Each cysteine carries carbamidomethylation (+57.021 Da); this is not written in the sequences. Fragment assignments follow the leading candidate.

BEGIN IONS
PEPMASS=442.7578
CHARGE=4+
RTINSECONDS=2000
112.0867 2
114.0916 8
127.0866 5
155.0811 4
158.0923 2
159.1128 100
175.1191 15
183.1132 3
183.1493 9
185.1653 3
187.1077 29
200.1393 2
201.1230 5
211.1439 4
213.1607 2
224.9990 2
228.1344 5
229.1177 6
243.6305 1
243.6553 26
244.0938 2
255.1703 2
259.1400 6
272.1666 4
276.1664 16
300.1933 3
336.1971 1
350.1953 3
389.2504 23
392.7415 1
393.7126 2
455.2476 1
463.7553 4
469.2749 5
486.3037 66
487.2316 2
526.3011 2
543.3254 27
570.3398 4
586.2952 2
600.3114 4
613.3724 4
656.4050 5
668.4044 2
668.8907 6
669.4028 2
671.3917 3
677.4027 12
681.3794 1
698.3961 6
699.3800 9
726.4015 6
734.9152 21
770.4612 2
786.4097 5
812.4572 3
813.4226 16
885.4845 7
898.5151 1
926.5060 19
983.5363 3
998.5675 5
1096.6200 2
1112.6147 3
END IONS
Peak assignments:
112.0867  imm R-NH3
127.0866  internal-GP-CO
155.0811  internal-GP
158.0923  y1-NH3
159.1128  a2
175.1191  y1
183.1493  internal-PI-CO
185.1653  internal-VI-CO
187.1077  b2
200.1393  internal-LN-CO
201.1230  internal-ID-CO
211.1439  internal-PI
213.1607  internal-VI
228.1344  internal-LN
229.1177  internal-ID
243.6553  y4^2
244.0938  internal-DQ
259.1400  y2-NH3
272.1666  y5^2
276.1664  y2
300.1933  b3
389.2504  y3
393.7126  b7^2
469.2749  y4-NH3
486.3037  y4
526.3011  y5-NH3
543.3254  y5
613.3724  y11^2
656.4050  y6
668.8907  y12-NH3^2
677.4027  y12^2
681.3794  b13-H2O^2
726.4015  y13-NH3^2
734.9152  y13^2
786.4097  b7
885.4845  b8
998.5675  b9
1112.6147  b10
Best candidate: SVIDQSRVLNLGPITR [secure, 99%]
Chemical formula: C76H134N24O24
Error: +1.0 ppm
Cleavages seen: 13 of 15
From protein: Uromodulin (UMOD, P07911)
Protein's organism: Homo sapiens
Measured neutral mass: 1767.002 Da
Stretches of unproven order: S1-V2, S6-R7

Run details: The sample derives from Homo sapiens. Recorded for this sample: material: urine; clinical group: healthy; extract: endogenous peptide fraction (ultrafiltrate); fraction: fraction 7-9; method: LC-MS/MS, Q Exactive. Precursors were fragmented using HCD.